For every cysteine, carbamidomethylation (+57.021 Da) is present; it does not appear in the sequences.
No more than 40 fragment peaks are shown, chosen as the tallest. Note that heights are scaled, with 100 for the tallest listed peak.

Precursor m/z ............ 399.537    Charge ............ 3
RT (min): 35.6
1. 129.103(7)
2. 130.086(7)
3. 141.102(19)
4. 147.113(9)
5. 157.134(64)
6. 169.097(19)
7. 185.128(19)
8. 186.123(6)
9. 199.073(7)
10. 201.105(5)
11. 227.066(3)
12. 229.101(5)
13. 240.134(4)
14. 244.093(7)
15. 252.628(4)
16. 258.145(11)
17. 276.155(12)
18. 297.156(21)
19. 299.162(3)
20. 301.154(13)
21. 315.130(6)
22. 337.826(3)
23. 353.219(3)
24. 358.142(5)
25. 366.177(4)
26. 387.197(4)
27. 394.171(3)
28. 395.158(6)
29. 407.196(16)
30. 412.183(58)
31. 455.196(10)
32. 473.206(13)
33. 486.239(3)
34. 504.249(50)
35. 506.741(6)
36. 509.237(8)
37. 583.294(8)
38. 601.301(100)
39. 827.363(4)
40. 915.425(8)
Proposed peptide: ALPAQDPPMEK
Estimated confidence: 99%
Elemental formula: C52H85N13O17S | Matched intensity: 90% | Bonds covered: 8 of 10 | Organism: Homo sapiens | Precursor neutral mass: 1195.589 Da | Stretches of unproven order: A1-L2, Q5-D6
Peak annotations:
m/z 147.113: y1
m/z 276.155: y2
m/z 407.196: y3
m/z 504.249: y4
m/z 252.628: y4^2
m/z 601.301: y5
m/z 301.154: y5^2
m/z 915.425: y8
m/z 506.741: y9^2
m/z 185.128: b2
m/z 353.219: b4
m/z 129.103: y1-18
m/z 130.086: y1-17
m/z 258.145: y2-18
m/z 486.239: y4-18
m/z 583.294: y5-18
m/z 827.363: y7-17
m/z 157.134: a2
m/z 141.102: int PA-28
m/z 169.097: int PA
m/z 201.105: int PM-28
m/z 229.101: int PM
m/z 244.093: int QD
m/z 297.156: int PAQ
m/z 315.130: int AQD
m/z 358.142: int PME
m/z 412.183: int PAQD
m/z 455.196: int PPME
m/z 509.237: int PAQDP

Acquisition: The sample derives from Homo sapiens. Proteolysis was carried out with trypsin. Fragmented using HCD.